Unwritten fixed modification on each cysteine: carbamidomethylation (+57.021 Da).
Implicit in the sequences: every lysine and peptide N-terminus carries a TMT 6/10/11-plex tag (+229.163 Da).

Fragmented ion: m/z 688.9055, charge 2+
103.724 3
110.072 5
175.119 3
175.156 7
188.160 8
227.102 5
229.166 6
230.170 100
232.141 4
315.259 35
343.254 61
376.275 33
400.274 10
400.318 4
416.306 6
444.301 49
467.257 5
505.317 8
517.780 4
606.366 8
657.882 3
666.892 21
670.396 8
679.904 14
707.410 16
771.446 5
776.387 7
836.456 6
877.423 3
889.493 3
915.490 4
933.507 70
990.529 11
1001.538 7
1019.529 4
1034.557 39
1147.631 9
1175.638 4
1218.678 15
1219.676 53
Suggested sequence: ITPETTEK - firm
Calculated monoisotopic mass: 1375.7964 Da | Precursor error: +0.0 ppm | Intensity explained: 72% | Species: Gallus gallus
Assigned peaks:
376.28: y1
505.32: y2
606.37: y3
707.41: y4
836.46: y5
933.51: y6
467.26: y6(2+)
1034.56: y7
517.78: y7(2+)
343.25: b1
444.30: b2
670.40: b4
771.45: b5
1001.54: b7
915.49: y6-H2O
315.26: a1
416.31: a2
679.90: precursor-H2O(2+)
227.10: int PE
230.17: cleaved tag

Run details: Species: Gallus gallus. Conditions of this sample: strain: specific-pathogen-free chicken; material: bursa of Fabricius; fraction: 5. Enzyme used for proteolysis: trypsin. Instrument = Q Exactive Plus; fragmentation = HCD.